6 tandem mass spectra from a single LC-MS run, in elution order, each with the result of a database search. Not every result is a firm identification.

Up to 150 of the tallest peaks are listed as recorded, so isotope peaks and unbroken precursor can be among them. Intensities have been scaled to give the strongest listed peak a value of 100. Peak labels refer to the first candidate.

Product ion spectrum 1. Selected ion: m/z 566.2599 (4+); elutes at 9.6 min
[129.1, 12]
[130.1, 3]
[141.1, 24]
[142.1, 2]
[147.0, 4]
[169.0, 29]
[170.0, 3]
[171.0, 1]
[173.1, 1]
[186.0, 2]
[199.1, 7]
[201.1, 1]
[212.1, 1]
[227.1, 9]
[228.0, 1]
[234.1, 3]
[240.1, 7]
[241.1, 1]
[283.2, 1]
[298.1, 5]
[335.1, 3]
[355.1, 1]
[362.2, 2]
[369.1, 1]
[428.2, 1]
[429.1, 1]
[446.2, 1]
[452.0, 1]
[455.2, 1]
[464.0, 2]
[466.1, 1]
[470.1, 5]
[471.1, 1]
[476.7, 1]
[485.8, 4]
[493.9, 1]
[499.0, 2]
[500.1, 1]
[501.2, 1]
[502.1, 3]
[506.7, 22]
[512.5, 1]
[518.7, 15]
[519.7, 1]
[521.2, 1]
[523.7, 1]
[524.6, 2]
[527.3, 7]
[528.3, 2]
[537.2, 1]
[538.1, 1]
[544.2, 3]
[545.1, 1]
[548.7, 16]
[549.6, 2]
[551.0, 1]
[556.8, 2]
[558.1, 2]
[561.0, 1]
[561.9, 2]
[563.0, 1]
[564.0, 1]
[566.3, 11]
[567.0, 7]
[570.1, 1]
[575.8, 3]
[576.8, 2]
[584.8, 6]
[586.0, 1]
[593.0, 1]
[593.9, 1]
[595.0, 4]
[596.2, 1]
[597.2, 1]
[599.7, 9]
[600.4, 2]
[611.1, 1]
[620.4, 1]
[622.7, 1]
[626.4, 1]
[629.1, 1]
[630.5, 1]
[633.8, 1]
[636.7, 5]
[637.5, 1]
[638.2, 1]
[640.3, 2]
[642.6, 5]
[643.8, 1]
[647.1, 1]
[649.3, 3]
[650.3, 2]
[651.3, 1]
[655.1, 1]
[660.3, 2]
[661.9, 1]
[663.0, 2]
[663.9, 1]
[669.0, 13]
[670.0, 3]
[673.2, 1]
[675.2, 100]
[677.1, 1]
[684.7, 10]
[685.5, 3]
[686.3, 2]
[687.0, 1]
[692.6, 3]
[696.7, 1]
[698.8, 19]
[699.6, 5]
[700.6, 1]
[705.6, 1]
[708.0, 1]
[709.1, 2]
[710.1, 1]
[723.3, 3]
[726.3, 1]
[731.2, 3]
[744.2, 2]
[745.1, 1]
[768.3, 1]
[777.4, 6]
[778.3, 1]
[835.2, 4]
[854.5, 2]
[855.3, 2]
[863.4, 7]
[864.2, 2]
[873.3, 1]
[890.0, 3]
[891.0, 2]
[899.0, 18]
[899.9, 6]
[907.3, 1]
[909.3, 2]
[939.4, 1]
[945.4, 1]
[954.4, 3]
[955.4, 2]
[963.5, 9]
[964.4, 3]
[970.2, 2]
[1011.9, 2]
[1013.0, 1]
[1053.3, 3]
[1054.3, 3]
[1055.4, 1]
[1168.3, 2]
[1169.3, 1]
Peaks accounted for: 129.1 = y1-H2O+; 141.1 = a2+; 147.0 = y1+; 169.0 = b2+; 234.1 = y2+; 240.1 = b3+; 335.1 = y3+; 518.7 = y15+++; 584.8 = y11++; 599.7 = y18+++; 649.3 = y12++; 675.2 = y20+++; 684.7 = y13++; 698.8 = y21+++; 723.3 = y6+; 777.4 = y15++; 863.4 = y17++; 899.0 = y18++; 963.5 = y19++; 1011.9 = y20++
Proposed sequence: APAPEAGDGKAEN[+0.9840]GSGEKMETSK
Estimated probability: 0.98
Runners-up: none found
Source protein: Heat shock protein 27 (Hsp27, P02518)

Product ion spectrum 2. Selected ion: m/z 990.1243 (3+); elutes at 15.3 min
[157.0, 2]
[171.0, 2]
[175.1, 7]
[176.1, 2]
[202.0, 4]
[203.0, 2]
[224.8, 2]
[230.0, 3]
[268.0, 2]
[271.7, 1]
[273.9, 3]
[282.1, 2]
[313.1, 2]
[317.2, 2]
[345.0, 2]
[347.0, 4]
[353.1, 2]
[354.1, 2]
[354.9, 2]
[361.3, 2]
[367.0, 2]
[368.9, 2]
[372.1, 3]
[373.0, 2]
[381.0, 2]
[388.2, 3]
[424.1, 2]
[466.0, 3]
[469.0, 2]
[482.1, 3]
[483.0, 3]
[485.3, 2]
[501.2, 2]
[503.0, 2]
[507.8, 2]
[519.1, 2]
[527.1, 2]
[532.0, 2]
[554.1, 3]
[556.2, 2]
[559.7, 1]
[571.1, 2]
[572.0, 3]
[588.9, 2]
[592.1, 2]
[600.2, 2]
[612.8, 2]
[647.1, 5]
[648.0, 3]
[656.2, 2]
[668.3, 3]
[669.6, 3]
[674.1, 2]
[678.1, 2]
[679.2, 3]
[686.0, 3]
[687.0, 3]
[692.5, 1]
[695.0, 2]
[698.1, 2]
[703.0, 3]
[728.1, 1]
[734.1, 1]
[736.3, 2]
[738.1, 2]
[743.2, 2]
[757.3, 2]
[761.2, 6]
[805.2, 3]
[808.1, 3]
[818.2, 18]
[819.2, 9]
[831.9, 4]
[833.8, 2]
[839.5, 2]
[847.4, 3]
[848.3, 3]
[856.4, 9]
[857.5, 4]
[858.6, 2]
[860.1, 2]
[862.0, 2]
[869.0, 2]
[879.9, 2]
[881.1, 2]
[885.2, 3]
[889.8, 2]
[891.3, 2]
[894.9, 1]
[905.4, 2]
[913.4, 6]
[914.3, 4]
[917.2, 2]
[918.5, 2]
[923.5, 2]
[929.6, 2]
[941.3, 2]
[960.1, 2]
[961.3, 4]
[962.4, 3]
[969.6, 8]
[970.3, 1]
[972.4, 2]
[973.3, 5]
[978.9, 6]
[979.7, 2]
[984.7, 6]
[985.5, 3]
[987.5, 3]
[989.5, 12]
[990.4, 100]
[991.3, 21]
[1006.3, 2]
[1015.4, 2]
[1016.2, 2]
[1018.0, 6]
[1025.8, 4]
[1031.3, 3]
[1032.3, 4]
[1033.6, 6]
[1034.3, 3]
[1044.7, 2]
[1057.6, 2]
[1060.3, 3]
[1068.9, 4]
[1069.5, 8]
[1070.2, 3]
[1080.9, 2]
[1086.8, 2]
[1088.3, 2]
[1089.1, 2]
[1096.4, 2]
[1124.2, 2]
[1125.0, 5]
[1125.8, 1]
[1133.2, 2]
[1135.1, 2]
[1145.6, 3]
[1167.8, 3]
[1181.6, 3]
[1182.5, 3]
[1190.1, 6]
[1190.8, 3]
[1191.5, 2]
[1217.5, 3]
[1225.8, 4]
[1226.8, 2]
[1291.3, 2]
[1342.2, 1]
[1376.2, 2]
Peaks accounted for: 175.1 = y1+; 202.0 = b2+; 271.7 = y6-H2O++; 347.0 = y3+; 372.1 = b4-H2O+; 647.1 = y7+; 648.0 = y7+ M+1; 743.2 = y8-H2O+; 761.2 = y8+; 818.2 = y9+; 819.2 = y9+ M+1; 856.4 = y20++; 913.4 = y21++; 969.6 = y22++; 1025.8 = b22++; 1031.3 = y11+; 1033.6 = y23++; 1068.9 = y24++; 1088.3 = y12+; 1089.1 = y12+ M+1; 1133.2 = y25++; 1190.1 = y26++
Proposed sequence: SNSTQANQAQLLHNGGGGSGGNVGNSGGVGDR selected as M+1
Estimated probability: 0.55
Runners-up: SNSTQANQAQLLHN[+0.9840]GGGGSGGNVGNSGGVGDR, 0.15; SNSTQAN[+0.9840]QAQLLHNGGGGSGGNVGNSGGVGDR, 0.05; another sequence or form, 0.25

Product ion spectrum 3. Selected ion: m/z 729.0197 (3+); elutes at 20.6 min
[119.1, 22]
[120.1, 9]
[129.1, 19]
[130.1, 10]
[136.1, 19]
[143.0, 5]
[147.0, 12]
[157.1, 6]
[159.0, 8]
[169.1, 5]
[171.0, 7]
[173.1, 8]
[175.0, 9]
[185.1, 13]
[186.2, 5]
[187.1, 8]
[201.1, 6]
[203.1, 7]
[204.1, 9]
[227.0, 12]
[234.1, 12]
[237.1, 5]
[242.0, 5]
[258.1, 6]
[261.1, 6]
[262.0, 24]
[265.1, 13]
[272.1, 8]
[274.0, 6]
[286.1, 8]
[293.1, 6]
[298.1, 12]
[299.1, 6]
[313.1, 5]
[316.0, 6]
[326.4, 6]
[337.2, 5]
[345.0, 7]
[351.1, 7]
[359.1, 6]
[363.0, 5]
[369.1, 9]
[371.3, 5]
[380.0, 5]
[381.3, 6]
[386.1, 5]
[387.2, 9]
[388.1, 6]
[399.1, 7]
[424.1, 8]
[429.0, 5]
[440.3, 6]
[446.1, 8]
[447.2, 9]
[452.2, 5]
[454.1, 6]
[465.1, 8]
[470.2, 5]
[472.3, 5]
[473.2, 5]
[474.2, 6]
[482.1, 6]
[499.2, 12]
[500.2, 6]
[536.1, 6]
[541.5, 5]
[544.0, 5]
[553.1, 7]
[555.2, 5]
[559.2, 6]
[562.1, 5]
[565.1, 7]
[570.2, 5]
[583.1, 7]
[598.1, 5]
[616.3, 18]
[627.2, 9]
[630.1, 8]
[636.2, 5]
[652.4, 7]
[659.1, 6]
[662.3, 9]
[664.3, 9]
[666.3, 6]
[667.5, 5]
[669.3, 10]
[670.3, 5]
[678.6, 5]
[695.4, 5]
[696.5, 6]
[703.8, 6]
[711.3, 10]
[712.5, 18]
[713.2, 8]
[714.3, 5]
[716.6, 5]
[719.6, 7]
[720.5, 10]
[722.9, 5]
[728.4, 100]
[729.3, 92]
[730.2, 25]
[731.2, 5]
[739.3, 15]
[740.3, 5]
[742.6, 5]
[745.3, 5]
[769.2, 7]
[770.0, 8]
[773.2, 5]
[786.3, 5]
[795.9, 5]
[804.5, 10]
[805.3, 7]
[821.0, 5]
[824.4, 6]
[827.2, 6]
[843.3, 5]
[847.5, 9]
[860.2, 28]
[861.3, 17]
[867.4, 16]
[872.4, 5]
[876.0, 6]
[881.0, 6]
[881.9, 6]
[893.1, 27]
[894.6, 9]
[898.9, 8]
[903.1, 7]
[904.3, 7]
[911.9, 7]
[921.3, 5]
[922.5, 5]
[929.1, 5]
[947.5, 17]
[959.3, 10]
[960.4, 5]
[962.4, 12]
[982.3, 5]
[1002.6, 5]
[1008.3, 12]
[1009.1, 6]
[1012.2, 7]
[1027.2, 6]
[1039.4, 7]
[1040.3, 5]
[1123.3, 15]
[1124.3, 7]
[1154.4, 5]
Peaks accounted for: 147.0 = y1+; 204.1 = y2+; 234.1 = a2+; 262.0 = b2+; 351.1 = y3+; 363.0 = b3+; 446.1 = b4-H2O+; 447.2 = y4-H2O+ or y8++; 465.1 = y4+; 536.1 = y5+; 562.1 = y10++; 662.3 = y12++; 664.3 = y6+; 893.1 = y8+; 911.9 = y17++; 962.4 = y18++; 1008.3 = y9+; 1009.1 = y9+ M+1; 1123.3 = y10+; 1124.3 = y10+ M+1
Proposed sequence: TC[+57.0215]TTLALTTVDN[+0.9840]NDKANFGK
Estimated probability: 0.70
Runners-up: TC[+57.0215]TTLALTTVDNN[+0.9840]DKANFGK, 0.30
These differ only in where the modification sits.
Source protein: Large ribosomal subunit protein eL8 (RpL7A, P46223)

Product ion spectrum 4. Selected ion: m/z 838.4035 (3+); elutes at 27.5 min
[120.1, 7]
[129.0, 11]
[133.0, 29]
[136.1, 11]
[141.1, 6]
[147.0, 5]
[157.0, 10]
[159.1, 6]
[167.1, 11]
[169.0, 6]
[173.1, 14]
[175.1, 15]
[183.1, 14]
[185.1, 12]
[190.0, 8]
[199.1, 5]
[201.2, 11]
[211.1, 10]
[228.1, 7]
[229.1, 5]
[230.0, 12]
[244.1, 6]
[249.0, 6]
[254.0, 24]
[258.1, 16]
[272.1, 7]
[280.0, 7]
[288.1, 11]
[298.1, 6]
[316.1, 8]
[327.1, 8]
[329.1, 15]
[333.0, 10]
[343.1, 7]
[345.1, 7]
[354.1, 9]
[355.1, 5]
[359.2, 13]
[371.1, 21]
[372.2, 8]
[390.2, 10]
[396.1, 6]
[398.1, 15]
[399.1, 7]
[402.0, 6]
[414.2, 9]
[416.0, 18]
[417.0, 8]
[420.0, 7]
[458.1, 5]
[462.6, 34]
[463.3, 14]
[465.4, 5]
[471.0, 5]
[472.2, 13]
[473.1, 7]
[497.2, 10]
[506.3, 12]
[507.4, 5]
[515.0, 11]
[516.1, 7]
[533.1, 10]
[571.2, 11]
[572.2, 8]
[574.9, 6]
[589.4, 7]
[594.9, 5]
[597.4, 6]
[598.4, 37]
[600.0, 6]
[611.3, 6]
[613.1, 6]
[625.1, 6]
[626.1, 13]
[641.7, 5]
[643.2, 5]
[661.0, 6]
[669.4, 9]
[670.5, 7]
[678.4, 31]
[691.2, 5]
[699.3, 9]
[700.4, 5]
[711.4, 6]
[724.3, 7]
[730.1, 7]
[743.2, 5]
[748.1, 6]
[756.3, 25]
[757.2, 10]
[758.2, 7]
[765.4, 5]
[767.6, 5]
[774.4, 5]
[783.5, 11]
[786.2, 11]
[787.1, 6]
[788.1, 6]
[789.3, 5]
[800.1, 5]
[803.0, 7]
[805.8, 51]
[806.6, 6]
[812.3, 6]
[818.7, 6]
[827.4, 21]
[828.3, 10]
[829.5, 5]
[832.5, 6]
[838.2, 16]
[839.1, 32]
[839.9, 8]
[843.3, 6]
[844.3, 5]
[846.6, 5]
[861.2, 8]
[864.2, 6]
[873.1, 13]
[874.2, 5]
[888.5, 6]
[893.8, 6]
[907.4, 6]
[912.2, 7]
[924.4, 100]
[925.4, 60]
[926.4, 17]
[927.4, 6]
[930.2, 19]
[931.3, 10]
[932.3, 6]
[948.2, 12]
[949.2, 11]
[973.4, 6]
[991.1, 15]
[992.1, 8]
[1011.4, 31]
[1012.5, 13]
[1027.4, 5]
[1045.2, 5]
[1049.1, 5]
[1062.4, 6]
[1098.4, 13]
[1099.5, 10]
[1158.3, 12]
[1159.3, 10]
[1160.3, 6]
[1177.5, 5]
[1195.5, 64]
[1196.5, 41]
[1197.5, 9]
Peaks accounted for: 175.1 = y1+; 288.1 = y2+; 316.1 = b3+; 359.2 = y3+; 414.2 = y8++; 462.6 = y9++; 472.2 = y4+; 506.3 = y10++; 515.0 = b5-H2O+; 533.1 = b5+; 571.2 = y5+; 598.4 = y12++; 613.1 = b6-NH3+; 678.4 = y13++; 699.3 = y6+; 700.4 = y6+ M+1; 756.3 = y7+; 757.2 = y7+ M+1; 783.5 = y15++; 786.2 = b15-H2O++; 827.4 = y8+; 828.3 = y8+ M+1; 861.2 = b8+; 907.4 = y9-NH3+; 924.4 = y9+; 925.4 = y9+ M+1; 930.2 = b9-H2O+; 931.3 = b9-H2O+ M+1; 948.2 = b9+; 991.1 = y19++; 1011.4 = y10+; 1012.5 = y10+ M+1; 1045.2 = b10+; 1098.4 = y11+; 1158.3 = b11+; 1159.3 = b11+ M+1; 1195.5 = y12+; 1196.5 = y12+ M+1
Proposed sequence: SIN[+0.9840]GC[+57.0215]PC[+57.0215]ASPIC[+57.0215]PSSPAGQVLALR
Estimated probability: 0.98
Runners-up: none found
Source protein: Heat shock protein 26 (Hsp26, P02517)

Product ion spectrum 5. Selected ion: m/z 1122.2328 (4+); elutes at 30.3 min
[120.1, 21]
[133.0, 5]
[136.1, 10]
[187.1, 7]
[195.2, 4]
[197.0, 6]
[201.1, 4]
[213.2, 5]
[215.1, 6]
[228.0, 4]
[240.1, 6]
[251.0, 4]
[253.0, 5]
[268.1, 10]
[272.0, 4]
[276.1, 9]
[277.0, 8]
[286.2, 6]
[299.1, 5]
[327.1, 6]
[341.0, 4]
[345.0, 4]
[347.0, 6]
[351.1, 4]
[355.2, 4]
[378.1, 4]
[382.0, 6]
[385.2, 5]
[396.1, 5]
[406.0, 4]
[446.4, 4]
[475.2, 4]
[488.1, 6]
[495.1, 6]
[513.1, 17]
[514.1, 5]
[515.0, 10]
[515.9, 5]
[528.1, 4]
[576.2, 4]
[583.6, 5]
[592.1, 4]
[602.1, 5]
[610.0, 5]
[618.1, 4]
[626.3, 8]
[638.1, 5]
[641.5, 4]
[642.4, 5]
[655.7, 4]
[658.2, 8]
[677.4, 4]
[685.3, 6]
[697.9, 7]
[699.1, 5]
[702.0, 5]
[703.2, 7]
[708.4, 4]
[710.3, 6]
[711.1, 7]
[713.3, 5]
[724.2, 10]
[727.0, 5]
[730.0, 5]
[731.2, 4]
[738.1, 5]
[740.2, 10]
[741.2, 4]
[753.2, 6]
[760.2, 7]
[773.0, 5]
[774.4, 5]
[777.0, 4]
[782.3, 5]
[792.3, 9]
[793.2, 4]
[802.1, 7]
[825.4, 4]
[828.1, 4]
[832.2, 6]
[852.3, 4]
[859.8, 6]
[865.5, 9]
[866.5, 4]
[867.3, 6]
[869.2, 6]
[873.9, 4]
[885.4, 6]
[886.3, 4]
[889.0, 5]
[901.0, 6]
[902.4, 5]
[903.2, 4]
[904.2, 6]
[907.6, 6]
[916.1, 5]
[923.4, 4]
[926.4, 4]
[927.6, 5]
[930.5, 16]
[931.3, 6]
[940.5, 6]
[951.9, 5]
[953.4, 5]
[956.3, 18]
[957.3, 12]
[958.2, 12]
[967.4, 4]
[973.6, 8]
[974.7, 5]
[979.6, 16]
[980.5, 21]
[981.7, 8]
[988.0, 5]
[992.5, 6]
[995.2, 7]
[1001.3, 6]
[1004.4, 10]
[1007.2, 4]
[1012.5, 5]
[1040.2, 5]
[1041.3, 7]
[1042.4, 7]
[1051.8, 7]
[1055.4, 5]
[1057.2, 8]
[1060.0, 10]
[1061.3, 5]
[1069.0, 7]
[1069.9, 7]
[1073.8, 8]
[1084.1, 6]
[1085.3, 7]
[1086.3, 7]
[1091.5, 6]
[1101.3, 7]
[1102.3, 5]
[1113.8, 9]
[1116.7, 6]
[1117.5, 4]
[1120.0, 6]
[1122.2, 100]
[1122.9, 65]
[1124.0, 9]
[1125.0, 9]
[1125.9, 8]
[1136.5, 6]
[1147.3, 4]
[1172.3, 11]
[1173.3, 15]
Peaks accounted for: 120.1 = imm(F); 136.1 = imm(Y); 187.1 = a2+; 197.0 = b2-H2O+; 215.1 = b2+; 385.2 = b4+; 513.1 = y4+; 514.1 = y4+ M+1; 626.3 = y5+; 740.2 = y6+; 741.2 = y6+ M+1; 792.3 = b13++; 869.2 = y7+; 930.5 = b15++; 956.3 = y8+; 957.3 = y8+ M+1; 1085.3 = y9+; 1125.0 = y20++; 1172.3 = y10+
Proposed sequence: ITAVSEPNRC[+57.0215]EYYFEFETPAAC[+57.0215]DSEAFQSESENLHDEL selected as M+1
Estimated probability: 0.95
Runners-up: none found
Source protein: Glucosidase 2 subunit beta (GCS2beta, Q9VJD1)

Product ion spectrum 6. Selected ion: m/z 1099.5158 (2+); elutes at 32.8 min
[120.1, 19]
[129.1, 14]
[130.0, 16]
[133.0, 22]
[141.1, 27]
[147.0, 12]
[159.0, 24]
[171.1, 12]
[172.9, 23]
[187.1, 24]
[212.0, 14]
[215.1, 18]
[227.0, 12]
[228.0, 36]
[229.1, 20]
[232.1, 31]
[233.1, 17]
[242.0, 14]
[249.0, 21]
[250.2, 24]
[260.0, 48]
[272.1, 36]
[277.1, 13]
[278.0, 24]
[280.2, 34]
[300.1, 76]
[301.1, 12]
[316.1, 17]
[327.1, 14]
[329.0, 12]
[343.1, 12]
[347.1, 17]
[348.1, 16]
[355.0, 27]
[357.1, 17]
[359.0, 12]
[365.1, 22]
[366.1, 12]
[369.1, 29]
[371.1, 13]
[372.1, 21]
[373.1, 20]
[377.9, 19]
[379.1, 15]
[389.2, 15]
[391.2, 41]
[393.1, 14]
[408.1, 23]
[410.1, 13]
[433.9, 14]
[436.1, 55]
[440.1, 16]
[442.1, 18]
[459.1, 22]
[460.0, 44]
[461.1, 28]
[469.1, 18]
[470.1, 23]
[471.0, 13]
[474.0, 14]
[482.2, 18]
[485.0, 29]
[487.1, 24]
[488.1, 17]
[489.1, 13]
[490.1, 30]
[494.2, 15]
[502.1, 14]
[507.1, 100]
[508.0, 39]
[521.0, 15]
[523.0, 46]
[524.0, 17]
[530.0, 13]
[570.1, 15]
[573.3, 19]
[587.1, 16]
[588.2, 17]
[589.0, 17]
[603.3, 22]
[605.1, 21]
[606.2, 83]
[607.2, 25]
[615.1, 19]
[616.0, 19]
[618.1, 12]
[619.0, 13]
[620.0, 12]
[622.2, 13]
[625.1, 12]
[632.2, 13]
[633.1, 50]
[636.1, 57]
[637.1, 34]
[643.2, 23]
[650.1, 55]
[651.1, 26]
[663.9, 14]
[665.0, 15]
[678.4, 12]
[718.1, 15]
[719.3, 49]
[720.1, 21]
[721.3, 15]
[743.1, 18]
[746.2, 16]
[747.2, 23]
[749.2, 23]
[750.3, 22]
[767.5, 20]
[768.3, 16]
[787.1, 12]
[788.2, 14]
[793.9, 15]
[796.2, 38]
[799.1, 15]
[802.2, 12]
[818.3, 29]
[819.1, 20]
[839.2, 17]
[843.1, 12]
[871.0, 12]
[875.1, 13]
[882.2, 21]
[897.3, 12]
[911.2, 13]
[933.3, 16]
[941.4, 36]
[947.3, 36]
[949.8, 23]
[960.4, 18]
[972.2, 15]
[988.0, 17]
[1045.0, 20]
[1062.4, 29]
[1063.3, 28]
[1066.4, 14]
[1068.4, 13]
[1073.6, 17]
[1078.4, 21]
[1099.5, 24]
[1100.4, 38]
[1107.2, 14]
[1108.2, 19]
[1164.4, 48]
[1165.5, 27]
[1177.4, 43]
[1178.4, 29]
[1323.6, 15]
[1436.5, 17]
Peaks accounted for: 172.9 = b2+; 232.1 = y2+; 242.0 = b3-H2O+; 260.0 = b3+; 355.0 = b4-H2O+; 373.1 = b4+; 379.1 = y3+; 436.1 = y4+; 459.1 = a5+; 469.1 = b5-H2O+; 470.1 = b5-NH3+; 487.1 = b5+; 490.1 = y5-NH3+; 507.1 = y5+; 508.0 = y5+ M+1; 588.2 = y6-H2O+; 606.2 = y6+; 607.2 = y6+ M+1; 632.2 = b6-H2O+; 633.1 = b6-NH3+; 650.1 = b6+; 651.1 = b6+ M+1; 719.3 = y7+; 720.1 = y7+ M+1; 746.2 = b7-NH3+; 818.3 = y8+; 819.1 = y8+ M+1; 947.3 = y9+; 1062.4 = y10+; 1177.4 = y11+; 1178.4 = y11+ M+1
Proposed sequence: DGSLNYIEEN[+0.9840]DEVLVAGFGR
Estimated probability: 0.80
Runners-up: DGSLN[+0.9840]YIEENDEVLVAGFGR, 0.10
These differ only in where the modification sits.
Source protein: Small ribosomal subunit protein uS12 (RpS23, Q8T3U2)

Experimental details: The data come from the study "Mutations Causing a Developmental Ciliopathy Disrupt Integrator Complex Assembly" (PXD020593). The study covers Drosophila melanogaster and Homo sapiens. The study identifies INTS13 germline variants in families with an oral-facial-digital ciliopathy and tests how they affect Integrator complex assembly. These runs are affinity pull-downs from nuclear extracts of S2 cells expressing tagged wild-type INTS13, the two patient-derived INTS13 variants, or INTS15, compared with control pull-downs, to identify co-purifying Integrator subunits. Digest: trypsin. Mass spectrometer: Orbitrap Fusion. MS2 resolution: low (0.5 m/z tolerance).